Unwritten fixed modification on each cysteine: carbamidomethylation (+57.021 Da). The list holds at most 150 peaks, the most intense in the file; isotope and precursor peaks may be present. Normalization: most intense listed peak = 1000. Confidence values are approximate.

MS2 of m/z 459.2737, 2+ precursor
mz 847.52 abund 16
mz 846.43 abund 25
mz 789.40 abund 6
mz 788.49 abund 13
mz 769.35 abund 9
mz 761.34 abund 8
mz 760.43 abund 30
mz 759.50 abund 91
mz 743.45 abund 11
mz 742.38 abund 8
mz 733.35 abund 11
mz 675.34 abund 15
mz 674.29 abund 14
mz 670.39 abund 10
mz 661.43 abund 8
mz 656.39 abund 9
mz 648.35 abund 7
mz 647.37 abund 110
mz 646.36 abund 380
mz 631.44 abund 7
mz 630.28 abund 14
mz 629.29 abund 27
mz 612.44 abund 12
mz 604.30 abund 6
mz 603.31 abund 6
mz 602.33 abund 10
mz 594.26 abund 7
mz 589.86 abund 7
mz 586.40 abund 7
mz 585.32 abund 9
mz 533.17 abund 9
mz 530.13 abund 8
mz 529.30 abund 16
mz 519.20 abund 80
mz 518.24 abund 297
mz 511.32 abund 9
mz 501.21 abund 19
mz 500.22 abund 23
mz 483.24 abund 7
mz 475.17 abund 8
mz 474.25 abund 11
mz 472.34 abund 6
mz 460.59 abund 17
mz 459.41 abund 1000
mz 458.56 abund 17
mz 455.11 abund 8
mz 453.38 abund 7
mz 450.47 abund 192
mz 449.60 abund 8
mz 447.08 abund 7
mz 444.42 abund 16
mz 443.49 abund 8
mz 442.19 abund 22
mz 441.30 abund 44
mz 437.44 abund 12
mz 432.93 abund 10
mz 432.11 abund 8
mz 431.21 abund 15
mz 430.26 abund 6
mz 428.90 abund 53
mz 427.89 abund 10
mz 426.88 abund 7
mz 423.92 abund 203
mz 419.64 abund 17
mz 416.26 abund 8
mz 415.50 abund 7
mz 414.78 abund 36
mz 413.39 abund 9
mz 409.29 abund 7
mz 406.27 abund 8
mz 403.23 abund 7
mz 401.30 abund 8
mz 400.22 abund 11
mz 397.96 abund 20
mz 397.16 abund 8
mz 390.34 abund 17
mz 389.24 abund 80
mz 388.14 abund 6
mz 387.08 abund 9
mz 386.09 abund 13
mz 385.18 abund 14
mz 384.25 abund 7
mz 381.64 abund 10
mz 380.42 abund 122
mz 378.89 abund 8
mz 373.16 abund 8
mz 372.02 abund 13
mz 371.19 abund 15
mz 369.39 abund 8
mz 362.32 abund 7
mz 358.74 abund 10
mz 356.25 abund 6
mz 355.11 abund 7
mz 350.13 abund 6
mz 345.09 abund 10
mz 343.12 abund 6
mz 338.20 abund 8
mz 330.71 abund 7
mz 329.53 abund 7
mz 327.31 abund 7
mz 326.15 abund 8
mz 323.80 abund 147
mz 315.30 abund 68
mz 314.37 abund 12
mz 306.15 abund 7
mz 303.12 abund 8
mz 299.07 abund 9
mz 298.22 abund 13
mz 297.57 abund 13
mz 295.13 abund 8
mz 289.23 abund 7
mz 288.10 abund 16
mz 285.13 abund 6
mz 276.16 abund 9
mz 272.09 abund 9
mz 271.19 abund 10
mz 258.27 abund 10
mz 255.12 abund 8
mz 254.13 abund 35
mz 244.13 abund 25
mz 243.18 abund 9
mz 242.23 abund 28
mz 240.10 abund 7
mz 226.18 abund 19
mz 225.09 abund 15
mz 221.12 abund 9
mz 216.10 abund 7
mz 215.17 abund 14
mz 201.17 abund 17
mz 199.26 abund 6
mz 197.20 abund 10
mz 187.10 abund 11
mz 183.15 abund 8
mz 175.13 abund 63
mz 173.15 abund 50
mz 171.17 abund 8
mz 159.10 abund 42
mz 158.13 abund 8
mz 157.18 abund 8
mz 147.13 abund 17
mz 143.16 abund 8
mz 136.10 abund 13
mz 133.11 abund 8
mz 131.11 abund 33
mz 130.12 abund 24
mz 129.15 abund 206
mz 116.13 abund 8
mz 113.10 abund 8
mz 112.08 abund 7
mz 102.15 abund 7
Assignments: 175.13 y1, 288.10 y2, 389.24 y3, 518.24 y4, 646.36 y5, 323.80 y5^2+, 759.50 y6, 380.42 y6^2+, 423.92 y7^2+, 159.10 b2, 400.22 b4, 529.30 b5, 743.45 b7, 271.19 y2-NH3, 414.78 y7-H2O^2+, 254.13 b3-H2O, 511.32 b5-H2O, 131.11 a2, 244.13 a3, 450.47 precursor-H2O^2+, 390.34 y3 13C, 519.20 y4 13C, 530.13 b5 13C, 647.37 y5 13C, 760.43 y6 13C
Candidate peptides:
1) ASIKETLR - 0.99
Modifications: none | Monoisotopic mass: 916.5342 Da | Precursor mass error: -1.5 ppm | Backbone bonds with an ion: 7 of 7 | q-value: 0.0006 | From protein: Cholesterol side-chain cleavage enzyme, mitochondrial (Cyp11a1, Q9QZ82) | Protein's organism: Mus musculus | Order taken from the database: none

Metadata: Species sampled: Mus musculus. Sample conditions: material: foetal testis; time: embryonic day 16.5; genotype: wild type; treatment: benzonase; extract: anti-HA immunoprecipitation. The digestion used trypsin. The mass spectrometer used was Orbitrap Fusion Lumos, with HCD as the fragmentation method. Fragments were measured at unit resolution, so match them within 0.5 m/z.